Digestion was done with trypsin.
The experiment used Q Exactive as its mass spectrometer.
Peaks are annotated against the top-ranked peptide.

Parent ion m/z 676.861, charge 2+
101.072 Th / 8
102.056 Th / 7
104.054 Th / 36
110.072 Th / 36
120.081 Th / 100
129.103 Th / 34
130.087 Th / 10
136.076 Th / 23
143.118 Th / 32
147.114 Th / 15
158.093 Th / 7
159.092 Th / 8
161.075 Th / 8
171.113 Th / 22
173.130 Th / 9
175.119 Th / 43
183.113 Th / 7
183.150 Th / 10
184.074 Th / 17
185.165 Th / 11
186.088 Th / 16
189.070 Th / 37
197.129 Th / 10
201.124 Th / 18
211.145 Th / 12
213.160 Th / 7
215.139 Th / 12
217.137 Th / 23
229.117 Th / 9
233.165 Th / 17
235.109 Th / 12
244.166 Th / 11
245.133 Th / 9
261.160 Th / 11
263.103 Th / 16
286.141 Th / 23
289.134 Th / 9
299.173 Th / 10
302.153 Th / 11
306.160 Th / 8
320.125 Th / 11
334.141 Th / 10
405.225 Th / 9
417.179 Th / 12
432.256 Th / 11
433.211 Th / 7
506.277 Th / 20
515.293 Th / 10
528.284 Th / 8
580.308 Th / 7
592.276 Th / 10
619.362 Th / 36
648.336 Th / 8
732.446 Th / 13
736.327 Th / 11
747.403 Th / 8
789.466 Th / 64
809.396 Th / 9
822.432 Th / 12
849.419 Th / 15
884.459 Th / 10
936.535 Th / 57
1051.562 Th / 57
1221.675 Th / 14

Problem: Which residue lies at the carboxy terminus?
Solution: R, that is, arginine.

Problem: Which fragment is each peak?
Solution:
- y1 +R, 175.119
- y2 +M, 306.160
- y3 +V, 405.225
- y4 +T, 506.277
- y5 +L, 619.362
- y6 +L, 732.446
- y7 +G, 789.466
- y8 +F, 936.535
- y9 +D, 1051.562
- y11 +GI, 1221.675
- b2 +MG, 189.070
- b3 +I, 302.153
- b4 +D, 417.179
- y1-NH3, 158.093
- y2-NH3, 289.134
- a2, 161.075
- int. GI-CO, 143.118
- int. GI, 171.113
- int. TV-CO, 173.130
- int. TV-H2O, 183.113
- int. LT-H2O, 197.129
- int. TV, 201.124
- int. LT, 215.139
- int. ID, 229.117
- int. DF-CO, 235.109
- int. DF, 263.103
- int. GID, 286.141
- int. DFG, 320.125
- int. GIDF, 433.211
- imm M, 104.054
- imm F, 120.081

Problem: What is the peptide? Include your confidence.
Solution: {"MGIDFGLLTVMR": "99%"}

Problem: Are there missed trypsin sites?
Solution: None.

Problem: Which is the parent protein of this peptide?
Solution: Large ribosomal subunit protein mL57 (mrpl15, Q7S1R6), residues 204 to 215.